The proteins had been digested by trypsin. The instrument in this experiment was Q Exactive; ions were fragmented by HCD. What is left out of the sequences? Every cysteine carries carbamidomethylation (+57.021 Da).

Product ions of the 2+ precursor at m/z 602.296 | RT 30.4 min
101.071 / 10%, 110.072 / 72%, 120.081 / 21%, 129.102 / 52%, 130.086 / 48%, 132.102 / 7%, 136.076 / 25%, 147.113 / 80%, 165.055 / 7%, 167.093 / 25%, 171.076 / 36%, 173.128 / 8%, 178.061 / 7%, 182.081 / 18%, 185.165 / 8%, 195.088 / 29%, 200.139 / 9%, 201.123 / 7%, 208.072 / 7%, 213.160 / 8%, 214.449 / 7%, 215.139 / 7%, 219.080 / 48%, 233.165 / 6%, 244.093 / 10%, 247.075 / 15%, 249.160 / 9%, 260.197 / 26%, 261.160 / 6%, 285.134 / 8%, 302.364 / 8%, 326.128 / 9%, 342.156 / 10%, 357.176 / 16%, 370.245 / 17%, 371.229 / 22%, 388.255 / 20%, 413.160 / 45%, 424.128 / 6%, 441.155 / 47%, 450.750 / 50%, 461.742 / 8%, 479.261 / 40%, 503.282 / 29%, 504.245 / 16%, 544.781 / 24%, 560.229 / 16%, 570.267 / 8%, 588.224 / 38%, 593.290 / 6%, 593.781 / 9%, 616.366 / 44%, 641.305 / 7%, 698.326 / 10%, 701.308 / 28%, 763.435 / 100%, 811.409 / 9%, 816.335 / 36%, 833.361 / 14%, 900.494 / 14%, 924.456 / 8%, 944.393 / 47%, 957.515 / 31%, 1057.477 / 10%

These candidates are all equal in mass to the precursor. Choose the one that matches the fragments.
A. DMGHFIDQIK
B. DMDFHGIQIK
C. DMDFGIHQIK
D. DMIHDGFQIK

A; DMGHFIDQIK.

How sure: 99%
Marked peaks: {"101.071": "Q immonium", "110.072": "H immonium", "120.081": "F immonium", "129.102": "y1-H2O", "130.086": "y1-NH3", "147.113": "y1", "167.093": "int. GH-CO", "195.088": "int. GH", "219.080": "a2", "233.165": "int. FI-CO", "244.093": "int. DQ", "247.075": "b2", "260.197": "y2", "261.160": "int. FI", "285.134": "int. HF", "326.128": "int. MGH", "342.156": "b6-H2O²⁺", "357.176": "int. IDQ", "370.245": "y3-H2O", "371.229": "y3-NH3", "388.255": "y3", "413.160": "a4", "441.155": "b4", "450.750": "y7²⁺", "479.261": "y8²⁺", "503.282": "y4", "504.245": "int. FIDQ", "544.781": "y9²⁺", "560.229": "a5", "588.224": "b5", "593.290": "p-H2O²⁺", "593.781": "p-NH3²⁺", "616.366": "y5", "701.308": "b6", "763.435": "y6", "816.335": "b7", "900.494": "y7", "944.393": "b8", "957.515": "y8", "1057.477": "b9"}